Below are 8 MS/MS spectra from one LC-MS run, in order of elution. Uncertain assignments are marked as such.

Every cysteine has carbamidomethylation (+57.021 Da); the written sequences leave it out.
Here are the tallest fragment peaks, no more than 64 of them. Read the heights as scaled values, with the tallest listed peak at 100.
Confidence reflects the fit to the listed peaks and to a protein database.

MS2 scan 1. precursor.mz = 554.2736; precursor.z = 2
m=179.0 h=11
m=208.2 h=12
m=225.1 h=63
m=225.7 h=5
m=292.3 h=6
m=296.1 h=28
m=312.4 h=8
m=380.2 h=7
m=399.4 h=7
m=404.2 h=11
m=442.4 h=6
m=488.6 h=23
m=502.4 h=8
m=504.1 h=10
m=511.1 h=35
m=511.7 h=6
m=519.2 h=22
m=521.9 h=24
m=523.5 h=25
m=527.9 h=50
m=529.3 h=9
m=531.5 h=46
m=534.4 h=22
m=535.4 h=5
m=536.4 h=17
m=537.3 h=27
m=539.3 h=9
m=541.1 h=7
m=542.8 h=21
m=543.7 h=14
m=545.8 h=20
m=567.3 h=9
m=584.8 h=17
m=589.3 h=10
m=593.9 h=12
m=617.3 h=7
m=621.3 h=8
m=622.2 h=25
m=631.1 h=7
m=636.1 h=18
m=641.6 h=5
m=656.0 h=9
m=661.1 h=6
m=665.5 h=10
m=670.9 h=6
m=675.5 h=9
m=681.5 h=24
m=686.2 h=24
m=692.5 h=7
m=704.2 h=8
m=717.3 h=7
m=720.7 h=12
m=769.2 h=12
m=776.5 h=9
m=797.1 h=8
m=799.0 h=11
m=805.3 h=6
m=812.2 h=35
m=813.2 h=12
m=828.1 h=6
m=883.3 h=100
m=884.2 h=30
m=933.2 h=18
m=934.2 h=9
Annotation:
404.2 y3 +TKR
567.3 y4 +Y
681.5 y5 +N
812.2 y6 +M
883.3 y7 +A
442.4 y7(2+)
511.1 y8(2+) +H
225.1 b2 +SH
296.1 b3 +A
541.1 b5 +MN
704.2 b6 +Y
805.3 b7 +T
933.2 b8 +K
686.2 b6-H2O
813.2 y6 isotope
884.2 y7 isotope
934.2 b8 isotope
Candidates:
1. SHAMNYTKR [99%]
Error: +3.2 ppm; Matched intensity: 40%; Protein: Large ribosomal subunit protein bL28 (rpmB, A0A2T5IAH3); Protein's organism: Trichococcus patagoniensis; Measured neutral mass: 1106.533 Da

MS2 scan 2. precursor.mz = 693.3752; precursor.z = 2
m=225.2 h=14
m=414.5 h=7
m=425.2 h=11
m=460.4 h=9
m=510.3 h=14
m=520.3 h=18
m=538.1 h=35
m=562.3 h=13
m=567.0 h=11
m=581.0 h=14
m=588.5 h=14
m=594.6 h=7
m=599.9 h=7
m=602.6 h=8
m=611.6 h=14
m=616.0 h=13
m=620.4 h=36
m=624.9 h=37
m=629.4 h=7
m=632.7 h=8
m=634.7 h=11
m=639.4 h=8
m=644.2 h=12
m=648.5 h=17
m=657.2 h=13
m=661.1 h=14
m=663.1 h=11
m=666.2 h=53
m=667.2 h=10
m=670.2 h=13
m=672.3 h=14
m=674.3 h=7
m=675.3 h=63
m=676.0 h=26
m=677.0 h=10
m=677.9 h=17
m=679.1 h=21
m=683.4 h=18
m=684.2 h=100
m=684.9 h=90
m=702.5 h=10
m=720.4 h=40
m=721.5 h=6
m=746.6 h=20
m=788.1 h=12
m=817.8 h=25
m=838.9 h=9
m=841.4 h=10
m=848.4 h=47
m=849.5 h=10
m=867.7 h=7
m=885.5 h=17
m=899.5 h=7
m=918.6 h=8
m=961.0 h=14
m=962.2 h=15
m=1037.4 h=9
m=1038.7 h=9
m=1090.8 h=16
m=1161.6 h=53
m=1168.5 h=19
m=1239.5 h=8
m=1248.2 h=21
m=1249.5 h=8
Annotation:
663.1 y7
720.4 y8 +G
848.4 y9 +K
1090.8 y11 +EI
1161.6 y12 +A
624.9 y13(2+) +S
225.2 b2 +HS
425.2 b4 +AE
538.1 b5 +I
666.2 b6 +K
1168.5 b12
1239.5 b13 +A
620.4 b13(2+)
1037.4 b11-H2O
684.2 p-H2O(2+)
667.2 b6 isotope
721.5 y8 isotope
849.5 y9 isotope
Candidates:
1. HSAEIKGGTSSIAK [99%]
Error: +3.5 ppm; Matched intensity: 42%; Protein: 1-acyl-sn-glycerol-3-phosphate acyltransferase (C8U37_10917, A0A2T5IKB8); Protein's organism: Trichococcus patagoniensis; Measured neutral mass: 1384.736 Da

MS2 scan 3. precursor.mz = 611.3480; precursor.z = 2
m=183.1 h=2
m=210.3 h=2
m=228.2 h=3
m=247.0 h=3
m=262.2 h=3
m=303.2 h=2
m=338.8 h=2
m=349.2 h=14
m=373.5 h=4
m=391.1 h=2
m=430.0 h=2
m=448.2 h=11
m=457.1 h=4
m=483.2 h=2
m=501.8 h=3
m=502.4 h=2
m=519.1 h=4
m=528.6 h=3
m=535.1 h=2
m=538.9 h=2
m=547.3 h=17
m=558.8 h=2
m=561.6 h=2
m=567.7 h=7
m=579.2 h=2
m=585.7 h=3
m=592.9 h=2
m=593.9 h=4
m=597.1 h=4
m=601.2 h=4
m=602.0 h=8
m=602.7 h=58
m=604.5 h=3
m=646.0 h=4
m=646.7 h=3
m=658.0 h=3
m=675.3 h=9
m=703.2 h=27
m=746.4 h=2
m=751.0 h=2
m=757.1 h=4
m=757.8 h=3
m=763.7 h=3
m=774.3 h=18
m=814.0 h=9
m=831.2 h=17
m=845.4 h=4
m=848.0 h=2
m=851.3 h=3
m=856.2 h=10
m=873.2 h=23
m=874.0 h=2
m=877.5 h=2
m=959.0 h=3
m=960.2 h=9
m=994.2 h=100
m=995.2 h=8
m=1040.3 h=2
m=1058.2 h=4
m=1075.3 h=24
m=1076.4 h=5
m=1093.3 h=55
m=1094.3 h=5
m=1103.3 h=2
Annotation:
349.2 y3 +SDK
448.2 y4 +V
703.2 y7 +GVV
831.2 y8 +Q
994.2 y9 +Y
1093.3 y10 +V
228.2 b2 +KV
391.1 b3 +Y
519.1 b4 +Q
675.3 b6 +GV
774.3 b7 +V
873.2 b8 +V
960.2 b9 +S
1075.3 b10 +D
757.1 b7-NH3
856.2 b8-NH3
845.4 a8
547.3 y5 or y10(2+)
995.2 y9 isotope
1094.3 y10 isotope
Candidates:
1. KVYQGVVVSDK [99%]
Error: +4.1 ppm; Matched intensity: 66%; Protein: Small ribosomal subunit protein uS17 (rpsQ, A0A2T5IP95); Protein's organism: Trichococcus patagoniensis; Measured neutral mass: 1220.681 Da

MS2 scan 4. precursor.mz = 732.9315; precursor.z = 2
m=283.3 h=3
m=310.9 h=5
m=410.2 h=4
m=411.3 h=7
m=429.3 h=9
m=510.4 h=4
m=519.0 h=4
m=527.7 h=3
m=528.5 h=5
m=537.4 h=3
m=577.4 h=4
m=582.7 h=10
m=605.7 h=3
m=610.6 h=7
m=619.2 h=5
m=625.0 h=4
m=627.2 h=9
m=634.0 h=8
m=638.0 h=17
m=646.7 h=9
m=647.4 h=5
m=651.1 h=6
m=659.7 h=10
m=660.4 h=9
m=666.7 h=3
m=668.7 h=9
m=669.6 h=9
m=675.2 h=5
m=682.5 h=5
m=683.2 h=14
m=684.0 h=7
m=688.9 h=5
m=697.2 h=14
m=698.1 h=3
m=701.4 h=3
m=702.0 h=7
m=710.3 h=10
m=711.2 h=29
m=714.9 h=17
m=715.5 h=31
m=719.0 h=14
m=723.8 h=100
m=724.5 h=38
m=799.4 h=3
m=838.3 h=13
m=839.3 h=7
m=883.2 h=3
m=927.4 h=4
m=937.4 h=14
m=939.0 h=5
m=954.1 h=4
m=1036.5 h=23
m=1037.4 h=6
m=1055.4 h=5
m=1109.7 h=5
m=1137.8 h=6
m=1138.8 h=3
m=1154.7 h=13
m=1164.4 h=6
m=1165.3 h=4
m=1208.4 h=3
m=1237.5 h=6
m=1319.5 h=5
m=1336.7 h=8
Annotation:
715.5 y7
1036.5 y10 +SFS
582.7 y11(2+) +K
1336.7 y13 +DG
668.7 y13(2+)
429.3 b4
283.3 b3-H2O
411.3 b4-H2O
723.8 p-H2O(2+)
1037.4 y10 isotope
Candidates:
1. KDGKSFSTALLLGK [70%]
2. anything else [30%]
Measured neutral mass: 1463.848 Da

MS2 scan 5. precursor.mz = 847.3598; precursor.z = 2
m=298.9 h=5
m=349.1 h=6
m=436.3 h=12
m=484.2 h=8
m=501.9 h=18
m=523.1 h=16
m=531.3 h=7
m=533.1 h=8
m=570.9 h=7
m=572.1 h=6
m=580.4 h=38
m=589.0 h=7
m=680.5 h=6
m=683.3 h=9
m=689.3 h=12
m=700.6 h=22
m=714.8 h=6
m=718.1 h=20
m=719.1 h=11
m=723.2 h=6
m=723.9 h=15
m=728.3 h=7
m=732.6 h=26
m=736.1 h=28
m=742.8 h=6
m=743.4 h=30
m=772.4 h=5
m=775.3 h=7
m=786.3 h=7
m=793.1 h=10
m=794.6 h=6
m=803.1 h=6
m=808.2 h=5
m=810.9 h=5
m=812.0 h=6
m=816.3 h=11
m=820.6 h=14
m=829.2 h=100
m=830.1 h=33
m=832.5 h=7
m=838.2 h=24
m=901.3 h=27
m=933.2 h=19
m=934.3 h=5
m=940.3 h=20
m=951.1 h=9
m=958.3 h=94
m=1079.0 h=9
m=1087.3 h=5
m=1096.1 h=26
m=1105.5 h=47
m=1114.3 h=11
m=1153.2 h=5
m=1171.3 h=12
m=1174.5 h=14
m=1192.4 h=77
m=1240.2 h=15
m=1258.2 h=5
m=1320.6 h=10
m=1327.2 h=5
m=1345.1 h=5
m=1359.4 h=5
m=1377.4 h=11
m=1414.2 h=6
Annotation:
349.1 y3 +SSR
436.3 y4 +S
523.1 y5 +S
580.4 y6 +G
743.4 y7 +Y
901.3 y9 +GT
958.3 y10 +G
1105.5 y11 +F
1192.4 y12 +S
1320.6 y13 +Q
1377.4 y14 +G
689.3 y14(2+)
732.6 y15(2+) +S
501.9 b5
589.0 b6 +S
736.1 b7 +F
793.1 b8 +G
951.1 b10 +GT
1114.3 b11 +Y
1171.3 b12 +G
1258.2 b13 +S
940.3 y10-H2O
1087.3 y11-H2O
1174.5 y12-H2O
1359.4 y14-H2O
723.9 y15-H2O(2+)
298.9 b3-H2O
484.2 b5-H2O
718.1 b7-H2O
775.3 b8-H2O
933.2 b10-H2O
1153.2 b12-H2O
838.2 p-H2O(2+)
Candidates:
1. NDSGQSFGGTYGSSSSR [99%]
Error: +4.4 ppm; Matched intensity: 63%; Protein: Phage shock protein C (PspC) family protein (C8U37_106139, A0A2T5IMG1); Protein's organism: Trichococcus patagoniensis; Measured neutral mass: 1692.705 Da

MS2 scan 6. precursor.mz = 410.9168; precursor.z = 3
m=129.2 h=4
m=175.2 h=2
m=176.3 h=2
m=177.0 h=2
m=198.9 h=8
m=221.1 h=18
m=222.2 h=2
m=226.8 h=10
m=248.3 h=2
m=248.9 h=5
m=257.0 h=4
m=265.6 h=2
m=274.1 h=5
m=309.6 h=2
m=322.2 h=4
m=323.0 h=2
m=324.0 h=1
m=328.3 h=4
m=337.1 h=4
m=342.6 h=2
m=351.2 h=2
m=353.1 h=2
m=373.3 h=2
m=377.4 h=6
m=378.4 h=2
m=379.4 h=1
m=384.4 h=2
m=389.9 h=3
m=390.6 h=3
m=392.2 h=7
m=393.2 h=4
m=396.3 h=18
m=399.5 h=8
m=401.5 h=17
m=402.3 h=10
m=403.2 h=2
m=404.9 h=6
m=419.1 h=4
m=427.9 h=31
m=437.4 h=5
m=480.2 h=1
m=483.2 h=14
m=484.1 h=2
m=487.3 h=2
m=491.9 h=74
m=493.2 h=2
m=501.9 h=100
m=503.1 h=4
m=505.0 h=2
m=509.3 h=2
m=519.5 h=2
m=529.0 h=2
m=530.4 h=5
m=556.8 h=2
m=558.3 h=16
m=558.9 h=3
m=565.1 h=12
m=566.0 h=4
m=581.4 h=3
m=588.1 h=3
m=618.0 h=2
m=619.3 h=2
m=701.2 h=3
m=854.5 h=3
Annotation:
175.2 y1 +R
274.1 y2 +V
530.4 y4 +QK
322.2 y5(2+) +L
854.5 y7 +PN
427.9 y7(2+)
491.9 y8(2+) +K
565.1 y9(2+) +F
221.1 a2
Candidates:
1. TFKPNLQKVR [99%]
Error: +3.4 ppm; Matched intensity: 32%; Protein: Large ribosomal subunit protein bL28 (rpmB, A0A2T5IAH3); Protein's organism: Trichococcus patagoniensis; Measured neutral mass: 1229.729 Da

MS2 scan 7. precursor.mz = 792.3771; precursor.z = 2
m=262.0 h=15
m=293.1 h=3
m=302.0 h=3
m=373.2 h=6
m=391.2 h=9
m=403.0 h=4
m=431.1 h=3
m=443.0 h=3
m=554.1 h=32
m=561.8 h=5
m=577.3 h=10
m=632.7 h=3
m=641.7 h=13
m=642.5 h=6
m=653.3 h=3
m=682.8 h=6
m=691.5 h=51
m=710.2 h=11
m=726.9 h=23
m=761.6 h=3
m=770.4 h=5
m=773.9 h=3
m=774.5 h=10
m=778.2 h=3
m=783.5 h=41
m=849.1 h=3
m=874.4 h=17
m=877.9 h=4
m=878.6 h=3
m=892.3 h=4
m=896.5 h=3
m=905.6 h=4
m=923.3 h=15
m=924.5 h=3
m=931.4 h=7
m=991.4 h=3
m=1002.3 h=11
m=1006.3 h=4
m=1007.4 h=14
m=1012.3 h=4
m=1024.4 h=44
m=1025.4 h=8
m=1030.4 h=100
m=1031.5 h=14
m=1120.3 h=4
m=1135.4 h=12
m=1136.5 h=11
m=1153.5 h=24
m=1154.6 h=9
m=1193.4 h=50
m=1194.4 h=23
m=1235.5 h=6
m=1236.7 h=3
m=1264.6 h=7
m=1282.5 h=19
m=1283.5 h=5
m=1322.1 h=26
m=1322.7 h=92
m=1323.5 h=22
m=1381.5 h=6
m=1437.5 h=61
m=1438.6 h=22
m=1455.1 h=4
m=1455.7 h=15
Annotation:
262.0 y2 +DK
391.2 y3 +E
554.1 y4 +Y
653.3 y5 +V
710.2 y6 +G
923.3 y8 +GR
1024.4 y9 +T
1153.5 y10 +E
577.3 y10(2+)
1282.5 y11 +E
641.7 y11(2+)
1381.5 y12 +V
691.5 y12(2+)
726.9 y13(2+) +A
302.0 b3 +MAV
431.1 b4 +E
874.4 b8
931.4 b9 +G
1030.4 b10 +V
1193.4 b11 +Y
1322.7 b12 +E
1437.5 b13 +D
1007.4 y9-NH3
1135.4 y10-H2O
1264.6 y11-H2O
632.7 y11-H2O(2+)
1012.3 b10-H2O
783.5 p-H2O(2+)
1025.4 y9 isotope
1031.5 b10 isotope
1136.5 y10-H2O isotope
1154.6 y10 isotope
1194.4 b11 isotope
1283.5 y11 isotope
1323.5 b12 isotope
1438.6 b13 isotope
Candidates:
1. MAVEETGRGVYEDK [99%]
Error: +6.3 ppm; Matched intensity: 84%; Protein: Aldehyde-alcohol dehydrogenase (C8U37_1337, A0A2T5I843); Protein's organism: Trichococcus patagoniensis; Measured neutral mass: 1582.740 Da

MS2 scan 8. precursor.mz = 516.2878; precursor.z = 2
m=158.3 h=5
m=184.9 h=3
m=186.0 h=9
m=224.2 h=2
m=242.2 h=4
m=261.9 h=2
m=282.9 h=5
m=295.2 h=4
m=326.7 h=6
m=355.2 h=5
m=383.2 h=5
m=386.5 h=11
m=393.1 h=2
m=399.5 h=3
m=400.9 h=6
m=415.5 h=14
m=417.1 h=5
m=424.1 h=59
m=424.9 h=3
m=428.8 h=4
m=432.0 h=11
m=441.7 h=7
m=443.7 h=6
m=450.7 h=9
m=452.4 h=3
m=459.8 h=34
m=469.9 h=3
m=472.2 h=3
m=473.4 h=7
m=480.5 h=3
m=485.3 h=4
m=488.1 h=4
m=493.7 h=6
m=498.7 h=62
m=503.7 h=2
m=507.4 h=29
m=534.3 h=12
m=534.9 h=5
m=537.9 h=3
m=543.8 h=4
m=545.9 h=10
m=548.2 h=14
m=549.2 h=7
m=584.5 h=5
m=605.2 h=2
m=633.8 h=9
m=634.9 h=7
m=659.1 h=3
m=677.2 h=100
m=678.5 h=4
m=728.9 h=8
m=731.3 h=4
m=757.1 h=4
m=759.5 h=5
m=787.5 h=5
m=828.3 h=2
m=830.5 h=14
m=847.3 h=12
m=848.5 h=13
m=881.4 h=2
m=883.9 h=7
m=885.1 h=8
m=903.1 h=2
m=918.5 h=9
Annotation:
417.1 y3 +NRK
548.2 y4 +M
677.2 y5 +E
847.3 y7 +GI
424.1 y7(2+)
918.5 y8 +A
459.8 y8(2+)
184.9 b2 +LA
355.2 b4 +GI
659.1 y5-H2O
450.7 y8-H2O(2+)
507.4 p-H2O(2+)
Candidates:
1. LAGIEMNRK [99%]
Error: +1.6 ppm; Matched intensity: 45%; Protein: Large ribosomal subunit protein bL20 (rplT, A0A2T5IQY7); Protein's organism: Trichococcus patagoniensis; Measured neutral mass: 1030.561 Da

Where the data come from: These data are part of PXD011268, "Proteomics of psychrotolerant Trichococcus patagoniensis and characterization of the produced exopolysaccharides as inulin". Organism(s): Trichococcus patagoniensis. Recorded for this sample: strain: DSM 18806T; material: cells; treatment: growth at 30 °C; extract: French press lysate, in-gel tryptic digest; fraction: gel slice d. The digest was prepared with trypsin. Which instrument and fragmentation? LTQ Orbitrap and CID. MS2 resolution: low (0.5 m/z tolerance).